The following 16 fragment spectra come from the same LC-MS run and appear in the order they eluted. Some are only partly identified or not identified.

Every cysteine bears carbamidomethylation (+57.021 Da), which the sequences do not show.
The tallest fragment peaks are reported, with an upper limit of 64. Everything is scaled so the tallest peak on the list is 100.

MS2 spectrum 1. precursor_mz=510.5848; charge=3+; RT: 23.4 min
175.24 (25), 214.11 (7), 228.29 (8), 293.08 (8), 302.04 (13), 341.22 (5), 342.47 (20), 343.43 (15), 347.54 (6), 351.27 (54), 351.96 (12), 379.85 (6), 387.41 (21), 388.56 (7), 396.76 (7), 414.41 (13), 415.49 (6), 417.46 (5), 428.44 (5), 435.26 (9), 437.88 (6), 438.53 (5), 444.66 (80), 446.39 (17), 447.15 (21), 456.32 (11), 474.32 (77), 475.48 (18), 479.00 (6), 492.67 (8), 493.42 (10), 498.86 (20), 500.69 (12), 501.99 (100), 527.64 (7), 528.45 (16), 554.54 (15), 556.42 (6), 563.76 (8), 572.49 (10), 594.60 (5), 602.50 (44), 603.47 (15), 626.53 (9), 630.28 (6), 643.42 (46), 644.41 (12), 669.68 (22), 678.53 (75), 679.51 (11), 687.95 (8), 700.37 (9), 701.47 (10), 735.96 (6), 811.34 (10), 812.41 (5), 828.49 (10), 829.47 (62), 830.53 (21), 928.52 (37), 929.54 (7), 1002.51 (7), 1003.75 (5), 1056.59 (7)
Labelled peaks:
  175.24 y1+
  387.41 y3+
  474.32 y4+
  602.50 y5+
  302.04 y5++
  701.47 y6+
  444.66 y8++
  1002.51 y9+
  501.99 y9++
  594.60 y11++
  214.11 b2+
  528.45 b5+
  643.42 b6+
  700.37 b7+
  829.47 b8+
  928.52 b9+
  1056.59 b10+
  572.49 b11++
  414.41 b12+++
  678.53 b13++
  669.68 b13-H2O++
  388.56 y3+ 13C
  475.48 y4+ 13C
  603.47 y5+ 13C
  644.41 b6+ 13C
  929.54 b9+ 13C
Suggested sequence: RGEGQN(deam)GEVKSPDR
Chance of being right: 0.98
Not ruled out: -
Monoisotopic mass: 1528.7230 Da
Explained intensity: 65%

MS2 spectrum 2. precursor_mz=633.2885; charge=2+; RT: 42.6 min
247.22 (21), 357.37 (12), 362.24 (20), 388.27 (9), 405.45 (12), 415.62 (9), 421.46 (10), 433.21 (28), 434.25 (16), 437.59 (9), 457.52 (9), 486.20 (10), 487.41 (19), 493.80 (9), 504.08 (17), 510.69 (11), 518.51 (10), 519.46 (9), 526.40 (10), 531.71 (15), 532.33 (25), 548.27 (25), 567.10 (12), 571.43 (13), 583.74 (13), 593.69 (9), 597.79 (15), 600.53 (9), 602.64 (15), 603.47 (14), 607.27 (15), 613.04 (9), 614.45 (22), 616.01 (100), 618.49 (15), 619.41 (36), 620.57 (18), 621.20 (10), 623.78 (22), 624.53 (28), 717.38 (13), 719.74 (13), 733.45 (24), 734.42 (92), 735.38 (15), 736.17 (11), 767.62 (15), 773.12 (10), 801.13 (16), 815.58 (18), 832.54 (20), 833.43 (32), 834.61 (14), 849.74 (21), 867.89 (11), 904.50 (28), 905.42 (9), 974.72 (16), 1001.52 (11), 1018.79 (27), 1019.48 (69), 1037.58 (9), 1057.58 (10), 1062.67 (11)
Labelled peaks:
  434.25 y4+
  548.27 y5+
  619.41 y6+
  734.42 y7+
  833.43 y8+
  904.50 y9+
  1019.48 y10+
  247.22 b2+
  362.24 b3+
  433.21 b4+
  532.33 b5+
  832.54 b8+
  717.38 y7-NH3+
  1001.52 y10-H2O+
  624.53 precursor-H2O++
  620.57 y6+ 13C
  735.38 y7+ 13C
  834.61 y8+ 13C
  905.42 y9+ 13C
Suggested sequence: VFDAVDANN(deam)DGK
Chance of being right: 0.80
Not ruled out: VFDAVDAN(deam)NDGK 0.15
Localization is not certain.
Protein match: EF-hand domain-containing protein (HB770_11630, A0A7G6RLX6)

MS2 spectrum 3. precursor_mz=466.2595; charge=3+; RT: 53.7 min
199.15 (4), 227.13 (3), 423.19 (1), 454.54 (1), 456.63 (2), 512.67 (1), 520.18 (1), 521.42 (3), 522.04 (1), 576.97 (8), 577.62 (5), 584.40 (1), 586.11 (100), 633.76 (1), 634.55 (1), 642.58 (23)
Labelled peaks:
  521.42 y8++
  586.11 y9++
  642.58 y10++
  227.13 b2+
  576.97 y9-H2O++
  577.62 y9-NH3++
  199.15 a2+
Suggested sequence: ILEQQSTFFRK
Chance of being right: 0.85
Not ruled out: -
Monoisotopic mass: 1395.7510 Da
Explained intensity: 93%
Termini: one end was not made by the enzyme

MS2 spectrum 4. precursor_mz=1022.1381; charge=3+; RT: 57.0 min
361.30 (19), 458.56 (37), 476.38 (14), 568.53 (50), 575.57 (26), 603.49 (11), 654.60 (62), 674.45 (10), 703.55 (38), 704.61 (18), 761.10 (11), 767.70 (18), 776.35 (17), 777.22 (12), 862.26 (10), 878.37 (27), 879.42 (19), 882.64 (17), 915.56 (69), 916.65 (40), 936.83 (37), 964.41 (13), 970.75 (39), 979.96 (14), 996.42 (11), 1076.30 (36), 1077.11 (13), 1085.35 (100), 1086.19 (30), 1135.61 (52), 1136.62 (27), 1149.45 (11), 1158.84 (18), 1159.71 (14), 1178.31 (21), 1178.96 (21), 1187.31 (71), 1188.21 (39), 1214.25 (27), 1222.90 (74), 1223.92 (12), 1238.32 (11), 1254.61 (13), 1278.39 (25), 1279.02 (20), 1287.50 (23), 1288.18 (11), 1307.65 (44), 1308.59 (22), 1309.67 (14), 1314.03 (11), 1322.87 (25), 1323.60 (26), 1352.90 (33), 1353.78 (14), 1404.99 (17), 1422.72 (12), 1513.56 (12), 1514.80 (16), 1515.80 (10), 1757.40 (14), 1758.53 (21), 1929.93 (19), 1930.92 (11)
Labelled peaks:
  361.30 y3+
  476.38 y4+
  703.55 y6+
  915.56 y8+
  458.56 y8++
  1135.61 y10+
  568.53 y10++
  1307.65 y12+
  654.60 y12++
  1422.72 y13+
  776.35 y14++
  1085.35 y19++
  1158.84 y20++
  1187.31 y21++
  1222.90 y22++
  1287.50 y23++
  1322.87 y24++
  936.83 y25+++
  1929.93 b18+
  1352.90 b25++
  1178.31 y21-H2O++
  674.45 b7-H2O+
  878.37 b9-H2O+
  964.41 b27+++ or y26-H2O+++
  704.61 y6+ 13C
  916.65 y8+ 13C
  1136.62 y10+ 13C
  1308.59 y12+ 13C
  1930.92 b18+ 13C
Suggested sequence: VGTYAEAGFPNYKDEN(deam)GDGYPDKVDVSR
Chance of being right: 0.95
Not ruled out: -
Monoisotopic mass: 3063.3734 Da
Explained intensity: 62%

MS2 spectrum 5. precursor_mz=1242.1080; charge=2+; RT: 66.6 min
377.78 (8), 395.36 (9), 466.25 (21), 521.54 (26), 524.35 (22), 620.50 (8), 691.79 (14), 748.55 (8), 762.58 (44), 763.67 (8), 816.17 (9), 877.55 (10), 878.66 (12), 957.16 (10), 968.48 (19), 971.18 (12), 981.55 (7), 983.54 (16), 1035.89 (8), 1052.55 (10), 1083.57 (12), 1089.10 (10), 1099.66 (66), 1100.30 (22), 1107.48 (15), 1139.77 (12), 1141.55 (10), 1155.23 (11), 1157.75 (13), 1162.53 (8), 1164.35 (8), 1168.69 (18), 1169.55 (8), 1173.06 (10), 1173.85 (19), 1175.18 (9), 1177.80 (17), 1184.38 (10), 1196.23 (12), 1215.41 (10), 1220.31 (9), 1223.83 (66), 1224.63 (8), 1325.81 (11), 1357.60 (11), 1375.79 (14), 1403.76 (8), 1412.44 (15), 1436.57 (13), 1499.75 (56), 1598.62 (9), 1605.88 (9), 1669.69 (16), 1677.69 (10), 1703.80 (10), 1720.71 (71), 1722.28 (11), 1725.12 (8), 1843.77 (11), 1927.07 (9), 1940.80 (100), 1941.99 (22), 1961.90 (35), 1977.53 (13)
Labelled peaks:
  521.54 y5+
  620.50 y6+
  762.58 y8+
  877.55 y9+
  1107.48 y11+
  1325.81 y13+
  1499.75 y15+
  1598.62 y16+
  1669.69 y17+
  1843.77 y19+
  1940.80 y20+
  971.18 y20++
  1035.89 y21++
  1099.66 y22++
  1173.06 y23++
  983.54 b9+
  1157.75 b11+
  1375.79 b13+
  1605.88 b15+
  1720.71 b16+
  1961.90 b19+
  981.55 b19++
  1083.57 b21++
  1168.69 b23++
  1164.35 y23-H2O++
  395.36 b3-H2O+
  524.35 b4-H2O+
  1052.55 b10-H2O+
  1139.77 b11-H2O+
  1357.60 b13-H2O+
  1703.80 b16-NH3+
  763.67 y8+ 13C
  1941.99 y20+ 13C
Suggested sequence: HFKEPSSAVSSSMTEDAAVFGGLK isolated at M+1
Chance of being right: 0.99
Not ruled out: -
Monoisotopic mass: 2481.1846 Da
Explained intensity: 63%

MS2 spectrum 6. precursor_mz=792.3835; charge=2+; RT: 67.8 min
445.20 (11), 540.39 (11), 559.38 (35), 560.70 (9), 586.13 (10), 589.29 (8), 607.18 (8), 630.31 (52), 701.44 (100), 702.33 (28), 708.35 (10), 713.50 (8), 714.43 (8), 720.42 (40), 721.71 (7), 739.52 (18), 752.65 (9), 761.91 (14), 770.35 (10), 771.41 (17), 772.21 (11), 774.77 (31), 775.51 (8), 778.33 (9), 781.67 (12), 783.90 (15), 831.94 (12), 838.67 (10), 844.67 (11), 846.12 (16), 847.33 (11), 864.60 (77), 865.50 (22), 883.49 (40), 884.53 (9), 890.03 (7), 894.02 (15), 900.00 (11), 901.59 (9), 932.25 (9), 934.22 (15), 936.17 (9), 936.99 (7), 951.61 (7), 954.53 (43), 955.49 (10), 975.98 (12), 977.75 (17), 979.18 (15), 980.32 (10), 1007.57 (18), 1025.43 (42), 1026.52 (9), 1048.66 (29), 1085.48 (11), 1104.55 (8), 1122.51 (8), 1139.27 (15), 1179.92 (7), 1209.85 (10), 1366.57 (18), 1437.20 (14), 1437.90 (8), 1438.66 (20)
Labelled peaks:
  445.20 y4+
  559.38 y5+
  630.31 y6+
  701.44 y7+
  864.60 y8+
  977.75 y9+
  1048.66 y10+
  1179.92 y11+
  607.18 b6+
  883.49 b8+
  954.53 b9+
  1025.43 b10+
  1366.57 b13+
  1437.90 b14+
  589.29 b6-H2O+
  1007.57 b10-H2O+
  1122.51 b11-NH3+
  720.42 b7+ or y13++
  884.53 b8+ 13C
  955.49 b9+ 13C
  1026.52 b10+ 13C
Suggested sequence: SGEMMALYAANNIAK
Chance of being right: 0.99
Not ruled out: -
Monoisotopic mass: 1582.7483 Da
Explained intensity: 53%
Termini: one end was not made by the enzyme

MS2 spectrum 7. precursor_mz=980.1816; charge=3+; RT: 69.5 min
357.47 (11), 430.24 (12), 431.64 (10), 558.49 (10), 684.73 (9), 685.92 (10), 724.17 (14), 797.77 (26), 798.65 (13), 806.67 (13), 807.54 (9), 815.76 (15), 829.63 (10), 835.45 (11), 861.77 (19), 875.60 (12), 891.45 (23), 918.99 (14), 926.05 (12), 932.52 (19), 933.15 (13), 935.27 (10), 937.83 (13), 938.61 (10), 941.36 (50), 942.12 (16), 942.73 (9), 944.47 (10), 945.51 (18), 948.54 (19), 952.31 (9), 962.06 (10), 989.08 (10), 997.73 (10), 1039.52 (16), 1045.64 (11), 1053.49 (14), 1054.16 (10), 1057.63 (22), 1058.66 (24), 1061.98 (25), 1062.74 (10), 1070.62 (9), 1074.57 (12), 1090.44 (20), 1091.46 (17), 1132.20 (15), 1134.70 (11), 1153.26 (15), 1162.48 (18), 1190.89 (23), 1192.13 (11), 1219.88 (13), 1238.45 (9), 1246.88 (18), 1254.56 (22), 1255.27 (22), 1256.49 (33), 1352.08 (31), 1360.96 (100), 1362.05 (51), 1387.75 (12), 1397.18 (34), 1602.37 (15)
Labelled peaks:
  430.24 y4+
  558.49 y5+
  944.47 y9+
  1057.63 y10+
  1162.48 y21++
  1219.88 y22++
  1074.57 b10+
  806.67 b14++
  891.45 b16++
  941.36 b17++
  997.73 b18++
  1061.98 b19++
  1090.44 b20++
  1190.89 b22++
  1254.56 b23++
  1360.96 b25++
  1039.52 y10-H2O+
  1132.20 b21-H2O++
  1352.08 b25-H2O++ or b25-NH3++
Suggested sequence: SAEVLDHANHFKDFGLVLEGTVKPDAK isolated at M+1
Chance of being right: 0.85
Not ruled out: SAEVLDHAN(deam)HFKDFGLVLEGTVKPDAK 0.10
Either deamidation, or the instrument picked a heavier isotope.
Monoisotopic mass: 2936.5032 Da
Explained intensity: 40%
Protein match: Dihydrolipoyl dehydrogenase (lpdA, A0A8G2MRL0)

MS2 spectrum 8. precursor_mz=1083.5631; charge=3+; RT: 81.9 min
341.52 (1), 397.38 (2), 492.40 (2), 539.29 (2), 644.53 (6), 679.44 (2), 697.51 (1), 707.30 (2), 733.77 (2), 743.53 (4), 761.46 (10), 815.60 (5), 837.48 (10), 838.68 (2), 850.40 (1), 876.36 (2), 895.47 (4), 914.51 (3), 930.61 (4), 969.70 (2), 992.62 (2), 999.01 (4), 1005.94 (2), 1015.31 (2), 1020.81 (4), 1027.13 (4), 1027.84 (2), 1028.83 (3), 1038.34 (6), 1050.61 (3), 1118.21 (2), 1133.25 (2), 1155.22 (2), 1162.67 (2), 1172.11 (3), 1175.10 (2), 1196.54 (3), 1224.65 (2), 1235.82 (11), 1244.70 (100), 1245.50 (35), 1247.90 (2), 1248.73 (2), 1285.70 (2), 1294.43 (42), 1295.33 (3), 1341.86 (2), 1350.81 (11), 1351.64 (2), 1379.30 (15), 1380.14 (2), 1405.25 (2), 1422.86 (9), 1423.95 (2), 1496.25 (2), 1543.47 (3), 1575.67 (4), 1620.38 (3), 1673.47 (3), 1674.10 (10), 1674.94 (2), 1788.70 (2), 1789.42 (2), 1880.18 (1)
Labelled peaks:
  1674.10 y14+
  837.48 y14++
  930.61 y16++
  1196.54 y21++
  1244.70 y22++
  1294.43 y23++
  1350.81 y24++
  1379.30 y25++
  1422.86 y26++
  1027.13 y28+++
  1050.61 y29+++
  761.46 b8+
  1575.67 b16+
  539.29 y4-NH3+
  1235.82 y22-H2O++
  1674.94 y14+ 13C
Suggested sequence: VASM(ox)SGIVPSTETIAN(deam)GTYPVSRPLFFYVK
Chance of being right: 0.80
Not ruled out: -

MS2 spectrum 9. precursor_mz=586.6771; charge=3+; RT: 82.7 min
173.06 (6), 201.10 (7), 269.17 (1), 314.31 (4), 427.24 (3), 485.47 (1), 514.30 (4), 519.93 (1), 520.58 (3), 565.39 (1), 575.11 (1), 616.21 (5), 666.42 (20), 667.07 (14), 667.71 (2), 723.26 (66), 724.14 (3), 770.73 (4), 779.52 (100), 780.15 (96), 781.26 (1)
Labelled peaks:
  616.21 y11++
  666.42 y12++
  723.26 y13++
  779.52 y14++
  201.10 b2+
  314.31 b3+
  427.24 b4+
  173.06 a2+
Suggested sequence: SLLITTEAMIAELPKK
Chance of being right: 0.90
Not ruled out: -
Monoisotopic mass: 1757.0009 Da
Explained intensity: 61%
Termini: one end was not made by the enzyme

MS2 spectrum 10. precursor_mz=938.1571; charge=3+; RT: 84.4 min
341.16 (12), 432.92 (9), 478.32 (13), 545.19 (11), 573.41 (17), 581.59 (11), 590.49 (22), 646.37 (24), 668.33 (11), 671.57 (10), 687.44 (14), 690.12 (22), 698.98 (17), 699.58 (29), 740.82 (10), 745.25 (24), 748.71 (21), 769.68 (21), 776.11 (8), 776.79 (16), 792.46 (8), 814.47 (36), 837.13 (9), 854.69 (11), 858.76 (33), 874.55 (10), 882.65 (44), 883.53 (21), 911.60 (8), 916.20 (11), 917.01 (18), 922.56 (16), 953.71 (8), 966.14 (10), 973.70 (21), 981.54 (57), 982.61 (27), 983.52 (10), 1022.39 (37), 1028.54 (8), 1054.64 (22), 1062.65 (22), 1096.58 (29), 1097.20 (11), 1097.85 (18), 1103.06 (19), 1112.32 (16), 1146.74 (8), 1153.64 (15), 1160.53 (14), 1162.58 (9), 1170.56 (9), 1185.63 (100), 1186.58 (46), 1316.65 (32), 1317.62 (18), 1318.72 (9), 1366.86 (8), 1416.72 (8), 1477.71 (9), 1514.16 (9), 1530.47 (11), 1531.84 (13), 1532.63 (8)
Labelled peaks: -
Suggested sequence: no peptide assigned

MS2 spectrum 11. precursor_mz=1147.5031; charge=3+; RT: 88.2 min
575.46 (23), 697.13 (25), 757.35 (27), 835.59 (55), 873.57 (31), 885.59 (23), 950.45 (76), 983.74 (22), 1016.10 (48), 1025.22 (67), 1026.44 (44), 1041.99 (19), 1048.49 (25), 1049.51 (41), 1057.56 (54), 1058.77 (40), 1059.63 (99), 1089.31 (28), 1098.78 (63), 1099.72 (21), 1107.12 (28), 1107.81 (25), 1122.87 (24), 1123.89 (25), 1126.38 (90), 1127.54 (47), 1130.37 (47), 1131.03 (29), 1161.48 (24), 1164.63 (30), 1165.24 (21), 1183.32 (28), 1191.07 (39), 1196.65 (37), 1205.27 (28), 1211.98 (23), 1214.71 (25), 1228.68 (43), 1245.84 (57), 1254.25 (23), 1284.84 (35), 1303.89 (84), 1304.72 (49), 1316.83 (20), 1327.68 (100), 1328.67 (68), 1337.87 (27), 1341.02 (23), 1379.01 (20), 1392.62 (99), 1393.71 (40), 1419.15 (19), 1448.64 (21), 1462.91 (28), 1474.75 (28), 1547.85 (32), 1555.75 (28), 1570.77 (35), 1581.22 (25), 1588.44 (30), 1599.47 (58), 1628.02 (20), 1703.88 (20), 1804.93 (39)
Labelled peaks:
  835.59 y7+
  950.45 y8+
  1049.51 y9+
  1164.63 y10+
  1327.68 y11+
  1474.75 y12+
  1703.88 y14+
  1804.93 y15+
  1025.22 y17++
  1098.78 y18++
  1284.84 y21++
  1341.02 y22++
  1419.15 y23++
  1570.77 y26++
  873.57 b8+
  1059.63 b9+
  1392.62 b12+
  697.13 b12++
  1057.56 b18++
  1196.65 b20++
  1303.89 b22++
  1462.91 b25++
  1555.75 b26++
  1599.47 b27++
  1048.49 b18-H2O++
  1245.84 b11+ or b21++
  1328.67 y11+ 13C
  1393.71 b12+ 13C
Suggested sequence: NAN(deam)STDRLWADM(ox)PFTDNFYDVDGNFWSPK
Chance of being right: 0.80
Not ruled out: N(deam)ANSTDRLWADM(ox)PFTDNFYDVDGNFWSPK 0.15
Localization is not certain.
Protein match: Tyrosinase (GGE66_006743, A0A7W7E3W6)

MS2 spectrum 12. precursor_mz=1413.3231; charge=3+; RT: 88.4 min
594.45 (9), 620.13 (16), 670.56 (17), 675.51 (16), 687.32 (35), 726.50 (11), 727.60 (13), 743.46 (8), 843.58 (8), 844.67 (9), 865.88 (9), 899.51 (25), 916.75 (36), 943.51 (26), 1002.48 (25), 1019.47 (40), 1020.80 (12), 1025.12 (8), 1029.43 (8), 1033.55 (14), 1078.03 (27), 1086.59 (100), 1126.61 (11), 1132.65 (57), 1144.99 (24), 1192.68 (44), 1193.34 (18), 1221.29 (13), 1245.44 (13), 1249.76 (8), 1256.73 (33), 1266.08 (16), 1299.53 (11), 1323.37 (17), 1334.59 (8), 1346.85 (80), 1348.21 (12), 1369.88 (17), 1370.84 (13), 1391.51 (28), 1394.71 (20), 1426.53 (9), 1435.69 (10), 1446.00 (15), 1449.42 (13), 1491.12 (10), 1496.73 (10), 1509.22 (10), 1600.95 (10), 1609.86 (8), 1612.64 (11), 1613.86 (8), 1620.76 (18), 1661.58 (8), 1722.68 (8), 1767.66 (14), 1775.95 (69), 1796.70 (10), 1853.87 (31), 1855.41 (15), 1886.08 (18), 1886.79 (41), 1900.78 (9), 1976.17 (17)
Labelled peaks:
  687.32 y7+
  1019.47 y10+
  1132.65 y11+
  1346.85 y13+
  1853.87 y17+
  1033.55 y19++
  1491.12 y28++
  1661.58 y32++
  916.75 b8+
  1256.73 b12+
  1369.88 b13+
  1886.08 b18+
  943.51 b18++
  1029.43 b20++
  1086.59 b21++
  1192.68 b23++
  1249.76 b24++
  1323.37 b25++
  1496.73 b28++
  1609.86 b30++
  1775.95 b33++
  1002.48 y10-NH3+
  899.51 b8-NH3+
  1600.95 b30-H2O++
  1370.84 b13+ 13C
Suggested sequence: LSSDKNRDGAVILGWTGDNGDPDNFMDTLLGCDAVGGNNR isolated at M+1
Chance of being right: 0.90
Not ruled out: -
Monoisotopic mass: 4235.9236 Da
Explained intensity: 58%

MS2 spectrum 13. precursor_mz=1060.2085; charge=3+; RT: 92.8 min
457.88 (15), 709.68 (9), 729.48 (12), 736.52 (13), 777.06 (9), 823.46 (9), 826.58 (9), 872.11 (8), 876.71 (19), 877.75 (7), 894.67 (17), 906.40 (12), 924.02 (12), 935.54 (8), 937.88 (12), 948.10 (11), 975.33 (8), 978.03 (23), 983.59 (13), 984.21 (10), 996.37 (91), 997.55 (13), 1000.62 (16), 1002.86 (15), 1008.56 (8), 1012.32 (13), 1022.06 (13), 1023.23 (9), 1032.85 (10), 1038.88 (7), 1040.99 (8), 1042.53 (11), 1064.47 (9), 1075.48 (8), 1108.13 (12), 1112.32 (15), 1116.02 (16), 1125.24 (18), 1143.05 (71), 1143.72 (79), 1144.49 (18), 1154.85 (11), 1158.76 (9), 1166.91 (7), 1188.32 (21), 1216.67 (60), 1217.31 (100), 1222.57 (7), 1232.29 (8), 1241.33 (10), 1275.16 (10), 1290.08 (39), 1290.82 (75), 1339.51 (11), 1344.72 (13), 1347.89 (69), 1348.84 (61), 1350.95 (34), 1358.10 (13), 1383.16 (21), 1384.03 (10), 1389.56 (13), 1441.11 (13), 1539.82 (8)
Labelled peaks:
  729.48 y8+
  826.58 y9+
  1350.95 y14+
  823.46 y17++
  996.37 y20++
  1143.05 y22++
  1216.67 y23++
  1290.08 y24++
  1347.89 y25++
  1441.11 y27++
  894.67 b8+
  1275.16 b23++
  1075.48 b19-H2O++
Suggested sequence: LGQDADFFYMPTFASHPELGKPVLGAGTLV
Chance of being right: 0.90
Not ruled out: -
Monoisotopic mass: 3177.5845 Da
Explained intensity: 34%
Termini: one end was not made by the enzyme

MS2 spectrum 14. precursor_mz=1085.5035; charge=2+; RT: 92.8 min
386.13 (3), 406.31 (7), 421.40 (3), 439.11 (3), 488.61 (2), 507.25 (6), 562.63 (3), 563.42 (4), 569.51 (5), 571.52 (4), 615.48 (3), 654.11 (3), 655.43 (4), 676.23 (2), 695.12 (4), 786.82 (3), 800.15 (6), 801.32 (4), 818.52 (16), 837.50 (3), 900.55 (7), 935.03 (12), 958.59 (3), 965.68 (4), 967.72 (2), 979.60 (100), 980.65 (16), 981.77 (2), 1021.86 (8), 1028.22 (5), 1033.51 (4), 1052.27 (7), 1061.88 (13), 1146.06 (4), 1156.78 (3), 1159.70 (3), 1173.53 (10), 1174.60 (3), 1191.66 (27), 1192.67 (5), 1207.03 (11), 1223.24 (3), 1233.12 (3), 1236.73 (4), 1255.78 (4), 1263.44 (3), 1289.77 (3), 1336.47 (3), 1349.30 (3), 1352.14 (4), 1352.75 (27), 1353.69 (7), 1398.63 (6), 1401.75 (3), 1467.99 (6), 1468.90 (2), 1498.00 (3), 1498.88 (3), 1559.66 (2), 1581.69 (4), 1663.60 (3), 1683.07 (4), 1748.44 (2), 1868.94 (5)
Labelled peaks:
  406.31 y3+
  507.25 y4+
  979.60 y8+
  1255.78 y10+
  1352.75 y11+
  1683.07 y14+
  1868.94 y15+
  935.03 y15++
  818.52 b6+
  1191.66 b9+
  1173.53 b9-H2O+
  676.23 a5+
  980.65 y8+ 13C
  1192.67 b9+ 13C
  1353.69 y11+ 13C
Suggested sequence: WDWTDNPYLPEVFTMQK
Chance of being right: 0.98
Not ruled out: -
Monoisotopic mass: 2168.9877 Da
Explained intensity: 56%
Protein match: Tyrosinase (GGE66_006743, A0A7W7E3W6)
Termini: one end was not made by the enzyme

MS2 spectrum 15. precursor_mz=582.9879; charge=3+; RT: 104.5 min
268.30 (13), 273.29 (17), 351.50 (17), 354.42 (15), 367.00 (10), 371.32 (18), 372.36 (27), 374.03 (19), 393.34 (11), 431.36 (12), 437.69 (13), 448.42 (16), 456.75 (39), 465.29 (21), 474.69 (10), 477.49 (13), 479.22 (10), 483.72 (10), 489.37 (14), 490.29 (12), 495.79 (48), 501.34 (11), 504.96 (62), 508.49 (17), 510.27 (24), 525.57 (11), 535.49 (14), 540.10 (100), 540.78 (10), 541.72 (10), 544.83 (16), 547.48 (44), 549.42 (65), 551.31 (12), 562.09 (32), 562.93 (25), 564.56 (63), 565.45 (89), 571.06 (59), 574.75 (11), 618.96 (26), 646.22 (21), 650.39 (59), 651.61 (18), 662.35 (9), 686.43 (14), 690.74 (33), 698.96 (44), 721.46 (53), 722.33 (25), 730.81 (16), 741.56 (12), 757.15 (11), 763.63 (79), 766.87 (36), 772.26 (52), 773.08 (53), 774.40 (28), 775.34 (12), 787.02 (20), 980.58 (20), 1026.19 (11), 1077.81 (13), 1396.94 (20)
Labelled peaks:
  650.39 y6+
  721.46 y7+
  574.75 y12++
  730.81 y16++
  766.87 y17++
  741.56 b9+
  371.32 b9++
  549.42 b13++
  698.96 b16++
  772.26 b17++
  510.27 b6-H2O+
  448.42 b11-H2O++
  504.96 b12-H2O++
  763.63 b17-H2O++
  722.33 y7+ 13C
Suggested sequence: NTAAAVAAAATLAGELFGK
Chance of being right: 0.85
Not ruled out: -
Monoisotopic mass: 1745.9312 Da
Explained intensity: 33%

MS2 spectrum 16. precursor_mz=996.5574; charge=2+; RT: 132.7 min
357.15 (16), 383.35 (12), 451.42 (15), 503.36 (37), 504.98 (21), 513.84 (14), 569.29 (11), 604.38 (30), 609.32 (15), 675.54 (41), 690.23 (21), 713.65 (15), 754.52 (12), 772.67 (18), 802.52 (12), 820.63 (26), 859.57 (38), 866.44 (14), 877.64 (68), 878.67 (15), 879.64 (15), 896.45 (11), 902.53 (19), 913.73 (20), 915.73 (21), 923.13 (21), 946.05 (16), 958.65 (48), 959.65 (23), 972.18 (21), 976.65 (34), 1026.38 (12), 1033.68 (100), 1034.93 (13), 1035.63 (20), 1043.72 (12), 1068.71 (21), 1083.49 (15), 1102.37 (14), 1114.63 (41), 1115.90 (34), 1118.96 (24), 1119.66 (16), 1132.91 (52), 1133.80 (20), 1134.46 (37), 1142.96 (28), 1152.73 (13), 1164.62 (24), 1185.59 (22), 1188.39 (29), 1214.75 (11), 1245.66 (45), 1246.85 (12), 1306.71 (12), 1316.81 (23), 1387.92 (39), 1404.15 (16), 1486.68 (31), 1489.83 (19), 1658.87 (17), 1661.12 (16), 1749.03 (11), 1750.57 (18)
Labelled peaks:
  503.36 y5+
  820.63 y8+
  877.64 y9+
  976.65 y10+
  1033.68 y11+
  1132.91 y12+
  1245.66 y13+
  1316.81 y14+
  1387.92 y15+
  604.38 b6+
  675.54 b7+
  859.57 b9+
  958.65 b10+
  1114.63 b12+
  802.52 y8-H2O+
  923.13 b20++ or y20-H2O++
  878.67 y9+ 13C
  1133.80 y12+ 13C
  1246.85 y13+ 13C
Suggested sequence: KDGGFVAAIVGVGGFLGIGEK isolated at M+1
Chance of being right: 0.99
Not ruled out: -
Monoisotopic mass: 1990.0888 Da
Explained intensity: 46%

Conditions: Digestion was done with trypsin. The peptide ions were fragmented by CID; the mass spectrometer was LTQ Orbitrap. MS2 resolution: low (0.5 m/z tolerance).